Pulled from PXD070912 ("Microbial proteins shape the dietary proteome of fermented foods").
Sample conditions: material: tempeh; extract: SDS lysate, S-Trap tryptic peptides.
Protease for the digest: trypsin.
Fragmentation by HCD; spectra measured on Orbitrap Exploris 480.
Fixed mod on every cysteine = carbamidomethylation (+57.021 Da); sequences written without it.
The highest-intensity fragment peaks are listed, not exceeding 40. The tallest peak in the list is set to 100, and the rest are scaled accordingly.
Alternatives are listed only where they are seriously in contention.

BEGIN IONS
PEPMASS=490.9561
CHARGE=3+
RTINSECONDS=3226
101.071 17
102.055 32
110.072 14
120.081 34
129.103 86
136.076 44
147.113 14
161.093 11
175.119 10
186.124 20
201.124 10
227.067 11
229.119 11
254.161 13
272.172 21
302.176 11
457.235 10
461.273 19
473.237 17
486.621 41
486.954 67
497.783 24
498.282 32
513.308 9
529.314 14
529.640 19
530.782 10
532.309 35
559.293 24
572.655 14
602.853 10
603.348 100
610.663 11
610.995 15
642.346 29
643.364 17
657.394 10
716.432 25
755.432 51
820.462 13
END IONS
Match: GKDIVELIAAGKEK
Estimated confidence: firm, 99%
Monoisotopic mass: 1469.8453 Da
Backbone bonds with an ion: 9 of 13
Measured neutral mass: 1469.846 Da
Residues whose order the peaks leave open: G1-K2, D3-I4, G11-E13
Assignments: 603.348 -> y6; 129.103 -> y1-18; 755.432 -> b7; 532.309 -> y5; 102.055 -> E immonium; 642.346 -> b6; 716.432 -> y7; 186.124 -> b2; 461.273 -> y4; 147.113 -> y1; 529.314 -> y10^2; 302.176 -> y6^2; 513.308 -> b5